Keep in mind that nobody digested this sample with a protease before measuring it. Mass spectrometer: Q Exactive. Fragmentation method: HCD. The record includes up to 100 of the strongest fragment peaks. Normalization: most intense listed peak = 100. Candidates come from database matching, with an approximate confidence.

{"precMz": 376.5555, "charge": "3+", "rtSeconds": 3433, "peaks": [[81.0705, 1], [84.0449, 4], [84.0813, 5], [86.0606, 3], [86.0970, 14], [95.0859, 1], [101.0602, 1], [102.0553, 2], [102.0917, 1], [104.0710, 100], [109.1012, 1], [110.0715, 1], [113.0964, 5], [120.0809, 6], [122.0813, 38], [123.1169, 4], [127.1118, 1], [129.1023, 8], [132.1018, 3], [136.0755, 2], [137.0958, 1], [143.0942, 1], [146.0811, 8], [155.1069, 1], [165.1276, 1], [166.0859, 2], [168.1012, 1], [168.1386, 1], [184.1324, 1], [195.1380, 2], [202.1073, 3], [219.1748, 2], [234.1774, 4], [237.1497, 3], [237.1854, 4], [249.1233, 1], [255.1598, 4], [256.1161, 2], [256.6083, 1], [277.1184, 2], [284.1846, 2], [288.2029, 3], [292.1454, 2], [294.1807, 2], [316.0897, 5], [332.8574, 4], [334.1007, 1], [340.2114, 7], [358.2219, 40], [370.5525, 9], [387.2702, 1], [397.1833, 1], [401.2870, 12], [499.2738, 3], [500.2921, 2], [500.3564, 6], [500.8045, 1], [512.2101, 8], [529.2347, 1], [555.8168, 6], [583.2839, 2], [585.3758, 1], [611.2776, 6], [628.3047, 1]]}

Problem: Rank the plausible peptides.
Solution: {"QERDVVIRL": 0.99}

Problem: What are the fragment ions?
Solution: [(84.0449, "imm E-H2O"), (86.0970, "imm L/I"), (102.0553, "imm E"), (132.1018, "y1+"), (256.1161, "b4-H2O++"), (256.6083, "b4-NH3++"), (288.2029, "y2+"), (370.5525, "parent-H2O+++"), (397.1833, "b3-NH3+"), (401.2870, "y3+"), (500.3564, "y4+"), (512.2101, "b4-NH3+"), (529.2347, "b4+"), (611.2776, "b5-NH3+"), (628.3047, "b5+")]